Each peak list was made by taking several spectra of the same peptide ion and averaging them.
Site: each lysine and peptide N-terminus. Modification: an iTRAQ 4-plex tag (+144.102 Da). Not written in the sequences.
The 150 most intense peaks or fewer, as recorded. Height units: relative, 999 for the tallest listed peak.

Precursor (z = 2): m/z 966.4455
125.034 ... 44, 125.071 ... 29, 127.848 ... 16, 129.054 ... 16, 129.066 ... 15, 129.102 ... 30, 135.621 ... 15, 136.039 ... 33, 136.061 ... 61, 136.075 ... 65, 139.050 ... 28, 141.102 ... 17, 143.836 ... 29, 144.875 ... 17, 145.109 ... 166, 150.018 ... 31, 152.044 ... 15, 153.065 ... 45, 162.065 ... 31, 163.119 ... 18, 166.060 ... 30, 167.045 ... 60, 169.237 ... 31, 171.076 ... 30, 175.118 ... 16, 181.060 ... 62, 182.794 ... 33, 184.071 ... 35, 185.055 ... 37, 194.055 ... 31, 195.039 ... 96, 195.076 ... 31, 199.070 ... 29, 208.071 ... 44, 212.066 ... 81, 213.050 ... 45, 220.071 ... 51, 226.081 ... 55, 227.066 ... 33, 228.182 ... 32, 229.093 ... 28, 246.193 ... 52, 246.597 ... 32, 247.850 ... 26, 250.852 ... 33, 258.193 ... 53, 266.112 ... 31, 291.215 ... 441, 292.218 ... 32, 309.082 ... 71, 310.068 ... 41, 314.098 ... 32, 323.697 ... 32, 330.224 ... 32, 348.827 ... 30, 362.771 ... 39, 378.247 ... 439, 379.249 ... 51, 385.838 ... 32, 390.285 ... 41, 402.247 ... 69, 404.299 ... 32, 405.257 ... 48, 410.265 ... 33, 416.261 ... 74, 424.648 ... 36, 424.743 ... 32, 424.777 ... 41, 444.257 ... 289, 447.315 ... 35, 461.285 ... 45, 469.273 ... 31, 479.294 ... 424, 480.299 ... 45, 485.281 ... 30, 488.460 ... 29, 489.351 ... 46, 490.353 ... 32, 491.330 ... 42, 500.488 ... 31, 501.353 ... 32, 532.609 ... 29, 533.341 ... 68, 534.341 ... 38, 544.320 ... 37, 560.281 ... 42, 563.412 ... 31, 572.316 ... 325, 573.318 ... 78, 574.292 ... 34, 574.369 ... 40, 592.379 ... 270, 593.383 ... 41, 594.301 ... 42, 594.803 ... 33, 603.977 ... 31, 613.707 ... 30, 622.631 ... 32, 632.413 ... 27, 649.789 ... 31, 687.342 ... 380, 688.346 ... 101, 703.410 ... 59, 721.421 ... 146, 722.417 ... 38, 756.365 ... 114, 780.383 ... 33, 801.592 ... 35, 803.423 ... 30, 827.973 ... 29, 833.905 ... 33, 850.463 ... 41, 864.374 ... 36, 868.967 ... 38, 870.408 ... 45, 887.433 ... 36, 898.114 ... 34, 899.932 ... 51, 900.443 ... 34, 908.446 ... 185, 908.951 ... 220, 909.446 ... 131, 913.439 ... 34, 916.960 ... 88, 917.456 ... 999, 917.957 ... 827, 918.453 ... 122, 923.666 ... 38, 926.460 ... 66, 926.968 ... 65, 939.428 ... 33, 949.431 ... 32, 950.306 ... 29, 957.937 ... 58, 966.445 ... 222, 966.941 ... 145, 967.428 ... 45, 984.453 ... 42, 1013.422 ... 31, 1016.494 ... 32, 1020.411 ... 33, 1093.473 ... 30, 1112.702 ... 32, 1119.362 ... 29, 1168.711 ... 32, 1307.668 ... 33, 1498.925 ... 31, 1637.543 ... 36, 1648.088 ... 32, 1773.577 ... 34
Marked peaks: y1 at 291.215, y2 at 378.247, y3 at 479.294, y4 at 592.379, y5 at 721.421, y6 at 850.463, b1 at 258.193, b3 at 444.257, b4 at 572.316, b5 at 687.342, y3-18 at 461.285, y4-18 at 574.369, y5-18 at 703.410, y9-98^2 at 574.292, b6-98 at 756.365, b7-98 at 870.408, b8-98 at 984.453, a3 at 416.261, a4 at 544.320, precursor-98^2 at 917.456, precursor-17^2 at 957.937, precursor^2 at 966.445, int(NN) at 229.093, cleaved tag at 145.109, y1 iso1 at 292.218, y2 iso1 at 379.249, y3 iso1 at 480.299, b4 iso1 at 573.318, y4 iso1 at 593.383, b5 iso1 at 688.346, y5 iso1 at 722.417, precursor-98^2 iso1 at 917.957, precursor-98^2 iso2 at 918.453, precursor^2 iso1 at 966.941, precursor^2 iso2 at 967.428
Shortlist:
- LGEQDS[Phospho]NNEELTSK: 99%
Modified residues: phosphorylation on S6
Calculated monoisotopic mass: 1930.8765 Da
Bonds covered: 10 of 13
Residues whose order the peaks leave open: G2-E3, S6-N8

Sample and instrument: Organism(s): Plasmodium falciparum. These are HCD spectra.